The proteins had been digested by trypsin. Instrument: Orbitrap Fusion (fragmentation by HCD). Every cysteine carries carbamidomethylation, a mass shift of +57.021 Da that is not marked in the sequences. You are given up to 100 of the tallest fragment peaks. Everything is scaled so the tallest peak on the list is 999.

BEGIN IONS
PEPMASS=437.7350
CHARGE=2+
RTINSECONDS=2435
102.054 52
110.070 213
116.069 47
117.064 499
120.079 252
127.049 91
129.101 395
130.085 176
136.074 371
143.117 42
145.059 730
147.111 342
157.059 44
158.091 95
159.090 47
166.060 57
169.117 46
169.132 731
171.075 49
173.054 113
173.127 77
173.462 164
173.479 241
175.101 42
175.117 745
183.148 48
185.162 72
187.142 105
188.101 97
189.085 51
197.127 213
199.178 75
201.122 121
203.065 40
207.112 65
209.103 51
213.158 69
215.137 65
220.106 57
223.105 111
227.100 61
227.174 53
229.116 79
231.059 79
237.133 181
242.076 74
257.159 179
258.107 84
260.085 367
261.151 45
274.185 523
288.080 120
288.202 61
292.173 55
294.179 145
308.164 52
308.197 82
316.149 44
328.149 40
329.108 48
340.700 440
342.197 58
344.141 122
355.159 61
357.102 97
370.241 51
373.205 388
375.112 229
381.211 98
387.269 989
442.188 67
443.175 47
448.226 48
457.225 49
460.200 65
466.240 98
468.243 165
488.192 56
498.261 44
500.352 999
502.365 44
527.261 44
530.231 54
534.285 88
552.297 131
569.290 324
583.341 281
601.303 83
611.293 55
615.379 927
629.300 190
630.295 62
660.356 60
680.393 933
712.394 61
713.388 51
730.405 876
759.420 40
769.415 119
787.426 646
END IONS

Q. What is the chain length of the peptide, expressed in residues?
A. 8 amino acid residues.

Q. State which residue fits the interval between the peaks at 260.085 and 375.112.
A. The spacing of 115.027 matches aspartate (D), whose residue mass is 115.027.

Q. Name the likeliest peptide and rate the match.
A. SGDDLIVR
Certainty: 0.99

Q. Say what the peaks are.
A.
| m/z | ion |
|---|---|
| 500.352 | y(4) |
| 387.269 | y(3) |
| 615.379 | y(5) |
| 730.405 | y(6) |
| 175.117 | y(1) |
| 145.059 | b(2) |
| 787.426 | y(7) |
| 274.185 | y(2) |
| 117.064 | a(2) |
| 260.085 | b(3) |
| 375.112 | b(4) |
| 257.159 | y(2)-NH3 |
| 344.141 | int. DDL |
| 201.122 | int. DL-CO |
| 288.080 | int. GDD |
| 769.415 | y(7)-H2O |
| 173.054 | int. GD |
| 357.102 | b(4)-H2O |
| 158.091 | y(1)-NH3 |
| 127.049 | b(2)-H2O |
| 231.059 | int. DD |
| 229.116 | int. DL |
| 199.178 | int. LI-CO |
| 242.076 | b(3)-H2O |
| 185.162 | int. IV-CO |
| 213.158 | int. IV |
| 460.200 | a(5) |
| 712.394 | y(6)-H2O |
| 342.197 | int. DLI |
| 488.192 | b(5) |
| 227.174 | int. LI |
| 370.241 | y(3)-NH3 |
| 457.225 | int. DDLI |
| 203.065 | int. DD-CO |

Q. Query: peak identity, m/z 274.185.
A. The peak at m/z 274.185 is the ion y(2), which here means the last 2 residues (VR), charge 1+.